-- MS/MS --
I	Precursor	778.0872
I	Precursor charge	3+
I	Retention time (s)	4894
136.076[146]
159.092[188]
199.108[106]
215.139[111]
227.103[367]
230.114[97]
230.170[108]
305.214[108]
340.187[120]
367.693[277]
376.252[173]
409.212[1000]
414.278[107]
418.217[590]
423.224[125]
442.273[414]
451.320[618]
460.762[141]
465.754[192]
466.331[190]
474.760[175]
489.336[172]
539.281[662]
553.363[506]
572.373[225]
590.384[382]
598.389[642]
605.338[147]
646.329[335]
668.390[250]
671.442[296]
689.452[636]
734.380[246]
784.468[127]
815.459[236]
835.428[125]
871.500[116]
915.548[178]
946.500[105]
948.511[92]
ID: (+304.21)-HYETLEVDVASWFK(+304.21) [confident]
Molecular formula: C97[13C]14H164N20[15N]4O30
Protein: Dual specificity mitogen-activated protein kinase kinase 7 (Map2k7, Q4KSH7)
Position in protein: 382-395
Species: Rattus norvegicus
Fragment annotation:
451.320 → y1
598.389 → y2
784.468 → y3
871.500 → y4
442.273 → b1
605.338 → b2
734.380 → b3
367.693 → b3²⁺
835.428 → b4
418.217 → b4²⁺
948.511 → b5
474.760 → b5²⁺
539.281 → b6²⁺
646.329 → b8²⁺
409.212 → b4-H2O²⁺
465.754 → b5-H2O²⁺
414.278 → a1
215.139 → int TL
136.076 → imm(Y)
159.092 → imm(W)
305.214 → cleaved tag

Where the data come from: The analysed material came from Rattus norvegicus. Recorded for this sample: material: whole brain. The peptides come from proteins digested with trypsin. Mass spectrometer Orbitrap Fusion, fragmentation HCD.